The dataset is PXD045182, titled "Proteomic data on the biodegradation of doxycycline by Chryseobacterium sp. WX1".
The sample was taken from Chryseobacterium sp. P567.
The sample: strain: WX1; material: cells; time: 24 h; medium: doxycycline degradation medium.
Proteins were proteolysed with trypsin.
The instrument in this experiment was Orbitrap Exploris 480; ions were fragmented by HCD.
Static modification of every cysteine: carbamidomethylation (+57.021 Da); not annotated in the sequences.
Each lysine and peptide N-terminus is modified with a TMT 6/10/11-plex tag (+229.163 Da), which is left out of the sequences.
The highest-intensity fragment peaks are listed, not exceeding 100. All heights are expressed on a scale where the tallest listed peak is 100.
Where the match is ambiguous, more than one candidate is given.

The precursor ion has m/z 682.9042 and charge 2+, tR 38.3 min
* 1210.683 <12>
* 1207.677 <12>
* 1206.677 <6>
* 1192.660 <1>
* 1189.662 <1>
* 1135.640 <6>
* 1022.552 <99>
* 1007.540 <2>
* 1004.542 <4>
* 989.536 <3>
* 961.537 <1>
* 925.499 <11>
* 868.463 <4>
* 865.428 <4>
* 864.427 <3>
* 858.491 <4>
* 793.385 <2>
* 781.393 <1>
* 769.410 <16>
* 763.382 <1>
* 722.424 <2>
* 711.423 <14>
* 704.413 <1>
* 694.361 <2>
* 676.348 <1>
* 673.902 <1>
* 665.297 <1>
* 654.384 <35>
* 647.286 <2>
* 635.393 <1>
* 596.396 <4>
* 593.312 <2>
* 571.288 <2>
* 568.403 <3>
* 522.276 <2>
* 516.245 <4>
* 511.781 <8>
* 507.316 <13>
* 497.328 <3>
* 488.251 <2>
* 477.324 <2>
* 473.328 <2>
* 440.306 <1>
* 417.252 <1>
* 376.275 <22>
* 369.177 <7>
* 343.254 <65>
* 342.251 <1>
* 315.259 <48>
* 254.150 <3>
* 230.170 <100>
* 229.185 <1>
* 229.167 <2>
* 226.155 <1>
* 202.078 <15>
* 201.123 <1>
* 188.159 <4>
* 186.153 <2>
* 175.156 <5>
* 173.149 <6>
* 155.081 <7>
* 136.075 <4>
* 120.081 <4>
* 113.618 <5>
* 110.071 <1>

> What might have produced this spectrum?
LPGVDFMK (confidence 0.99)

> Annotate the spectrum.
mz,ion
120.081,imm F
155.081,internal-PG
230.170,tag ion
254.150,internal-PGV
315.259,a1+
343.254,b1+
369.177,internal-PGVD
376.275,y1+
440.306,b2+
497.328,b3+
507.316,y2+
511.781,y7++
516.245,internal-PGVDF
568.403,a4+
596.396,b4+
647.286,internal-PGVDFM
654.384,y3+
673.902,precursor-H2O++
711.423,b5+
769.410,y4+
858.491,b6+
925.499,y6+
961.537,a7+
989.536,b7+
1004.542,y7-H2O+
1022.552,y7+

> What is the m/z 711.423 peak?
Assignment for m/z 711.423: b5+, i.e. the first 5 residues (LPGVD), charge 1+.